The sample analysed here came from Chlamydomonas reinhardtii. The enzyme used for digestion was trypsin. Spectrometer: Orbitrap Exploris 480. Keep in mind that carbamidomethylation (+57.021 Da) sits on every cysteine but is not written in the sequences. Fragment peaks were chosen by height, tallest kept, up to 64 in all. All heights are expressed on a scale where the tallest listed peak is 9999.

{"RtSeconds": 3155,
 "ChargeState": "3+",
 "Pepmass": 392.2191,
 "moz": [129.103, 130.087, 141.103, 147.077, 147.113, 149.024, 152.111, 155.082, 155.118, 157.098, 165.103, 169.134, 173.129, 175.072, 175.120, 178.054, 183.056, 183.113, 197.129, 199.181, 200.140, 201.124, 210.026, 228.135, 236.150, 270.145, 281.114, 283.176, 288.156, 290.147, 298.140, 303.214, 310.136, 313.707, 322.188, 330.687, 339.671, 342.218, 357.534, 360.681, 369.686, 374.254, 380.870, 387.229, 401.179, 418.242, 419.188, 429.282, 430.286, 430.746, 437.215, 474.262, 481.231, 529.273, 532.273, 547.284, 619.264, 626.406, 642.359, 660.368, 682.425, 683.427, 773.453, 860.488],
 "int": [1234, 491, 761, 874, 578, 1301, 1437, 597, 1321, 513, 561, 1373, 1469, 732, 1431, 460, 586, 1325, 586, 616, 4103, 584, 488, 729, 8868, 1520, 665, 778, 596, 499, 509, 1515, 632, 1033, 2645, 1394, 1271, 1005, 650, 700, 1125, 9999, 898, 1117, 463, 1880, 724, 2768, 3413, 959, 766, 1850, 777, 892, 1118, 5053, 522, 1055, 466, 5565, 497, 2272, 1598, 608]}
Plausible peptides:
  NLSSLLEDRK, firm, 99%
Modified residues: none; Chemical formula: C49H87N15O18; Theoretical neutral mass: 1173.6354 Da; Mass error: +0.1 ppm; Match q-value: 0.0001; Source protein: ATP synthase subunit b, chloroplastic (atpF, Q8HTL5); Position in protein: 44-53; Species: Chlamydomonas reinhardtii; Measured neutral mass: 1173.635 Da; Residues whose order the peaks leave open: N1-L2
Labelled peaks: 129.103 is y1-18 | 130.087 is y1-17 | 147.113 is y1 | 152.111 is y2(2+) | 200.140 is a2 | 228.135 is b2 | 270.145 is int. LSS-18 | 288.156 is int. LSS | 298.140 is b3-17 | 303.214 is y2 | 330.687 is y5(2+) | 387.229 is y6(2+) | 401.179 is int. EDR | 418.242 is y3 | 430.746 is y7(2+) | 474.262 is y8(2+) | 529.273 is y4-18 | 547.284 is y4 | 642.359 is y5-18 | 660.368 is y5 | 773.453 is y6 | 860.488 is y7